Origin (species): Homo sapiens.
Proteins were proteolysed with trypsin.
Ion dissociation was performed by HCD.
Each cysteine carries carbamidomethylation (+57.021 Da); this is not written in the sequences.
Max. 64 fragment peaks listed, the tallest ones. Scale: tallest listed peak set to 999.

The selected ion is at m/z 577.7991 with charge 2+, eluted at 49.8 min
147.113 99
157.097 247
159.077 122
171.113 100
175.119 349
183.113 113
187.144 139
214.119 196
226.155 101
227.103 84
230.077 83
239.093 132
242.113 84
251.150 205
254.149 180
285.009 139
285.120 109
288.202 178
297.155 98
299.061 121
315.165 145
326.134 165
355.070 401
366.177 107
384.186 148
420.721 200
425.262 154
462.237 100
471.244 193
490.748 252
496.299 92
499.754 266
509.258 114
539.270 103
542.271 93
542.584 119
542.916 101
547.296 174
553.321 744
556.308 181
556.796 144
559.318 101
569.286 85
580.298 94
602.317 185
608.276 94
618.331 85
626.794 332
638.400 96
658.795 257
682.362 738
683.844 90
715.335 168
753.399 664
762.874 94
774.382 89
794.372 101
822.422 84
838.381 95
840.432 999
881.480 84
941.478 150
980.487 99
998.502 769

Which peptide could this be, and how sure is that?
[+43.0058]-LGTSAEGAHLR
Confidence: firm

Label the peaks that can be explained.
175.119: y1
288.202: y2
425.262: y3
496.299: y4
553.321: y5
682.362: y6
753.399: y7
840.432: y8
420.721: y8++
941.478: y9
471.244: y9++
998.502: y10
499.754: y10++
157.097: b1
214.119: b2
315.165: b3
980.487: b10
490.748: b10++
822.422: y8-H2O
462.237: y9-H2O++
297.155: b3-H2O
384.186: b4-H2O
569.286: precursor-NH3++
159.077: int(GT)
251.150: int(HL)

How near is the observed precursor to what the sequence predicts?
Taking 577.7993 as the calculated m/z, the error equals -0.3 ppm.

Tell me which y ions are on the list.
y1, y2, y3, y4, y5, y6, y7, y8, y9 and y10.